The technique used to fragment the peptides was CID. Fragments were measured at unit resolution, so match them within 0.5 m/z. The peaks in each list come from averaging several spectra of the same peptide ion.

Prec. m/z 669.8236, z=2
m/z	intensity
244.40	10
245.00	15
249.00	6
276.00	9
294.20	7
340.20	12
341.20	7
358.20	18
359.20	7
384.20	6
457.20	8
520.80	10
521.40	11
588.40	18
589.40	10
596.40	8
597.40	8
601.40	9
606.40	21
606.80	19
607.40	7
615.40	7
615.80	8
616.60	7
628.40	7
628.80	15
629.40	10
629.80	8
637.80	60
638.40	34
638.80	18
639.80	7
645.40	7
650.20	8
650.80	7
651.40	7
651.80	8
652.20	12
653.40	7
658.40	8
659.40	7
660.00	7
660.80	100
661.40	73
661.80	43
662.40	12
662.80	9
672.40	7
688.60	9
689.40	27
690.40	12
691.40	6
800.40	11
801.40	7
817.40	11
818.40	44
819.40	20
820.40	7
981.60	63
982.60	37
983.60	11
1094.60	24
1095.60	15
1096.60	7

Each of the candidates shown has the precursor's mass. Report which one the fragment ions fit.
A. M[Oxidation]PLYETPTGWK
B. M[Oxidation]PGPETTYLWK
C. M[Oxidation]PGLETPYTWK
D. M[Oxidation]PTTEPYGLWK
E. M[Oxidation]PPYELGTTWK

A

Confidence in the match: secure, 99%
Matched peaks: 588.40 y5 | 689.40 y6 | 818.40 y7 | 981.60 y8 | 1094.60 y9 | 596.40 y10++ | 245.00 b2 | 358.20 b3 | 521.40 b4 | 650.20 b5 | 672.40 y6-NH3 | 800.40 y7-H2O | 340.20 b3-H2O | 660.80 prec-H2O++ | 690.40 y6 M+1 | 819.40 y7 M+1 | 982.60 y8 M+1 | 1095.60 y9 M+1